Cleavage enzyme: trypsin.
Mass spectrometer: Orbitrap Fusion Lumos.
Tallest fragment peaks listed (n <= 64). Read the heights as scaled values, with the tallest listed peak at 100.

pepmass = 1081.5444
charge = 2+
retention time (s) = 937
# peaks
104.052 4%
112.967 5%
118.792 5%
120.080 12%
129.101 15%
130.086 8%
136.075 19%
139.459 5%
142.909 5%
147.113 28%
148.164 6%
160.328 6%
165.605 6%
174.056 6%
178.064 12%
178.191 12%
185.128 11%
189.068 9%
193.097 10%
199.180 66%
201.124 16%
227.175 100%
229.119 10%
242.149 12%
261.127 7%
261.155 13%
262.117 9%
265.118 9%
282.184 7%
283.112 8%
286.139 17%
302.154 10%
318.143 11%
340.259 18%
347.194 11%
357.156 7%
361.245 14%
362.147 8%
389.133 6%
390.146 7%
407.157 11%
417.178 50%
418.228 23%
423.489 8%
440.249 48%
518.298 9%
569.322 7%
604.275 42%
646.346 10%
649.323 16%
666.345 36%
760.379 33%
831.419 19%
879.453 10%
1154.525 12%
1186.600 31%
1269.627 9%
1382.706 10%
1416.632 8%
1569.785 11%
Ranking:
* MGIDISVLM(ox)GANIANEVAAEK (99%)
PTMs: oxidation on M9
Precursor mass error: -0.8 ppm
Share of listed intensity explained: 30%
Backbone bonds with an ion: 10 of 20
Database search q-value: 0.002
Fragment assignments: y1 +K (147.11), y3 +AE (347.19), y4 +A (418.23), y6 +EV (646.35), y7 +N (760.38), y8 +A (831.42), y12 (1186.60), b2 +MG (189.07), b3 +I (302.15), b4 +D (417.18), y1-18 (129.10), y1-17 (130.09), internal-VAA (242.15), internal-GID (286.14), internal-M(ox)GAN (390.15), Imm-M (104.05)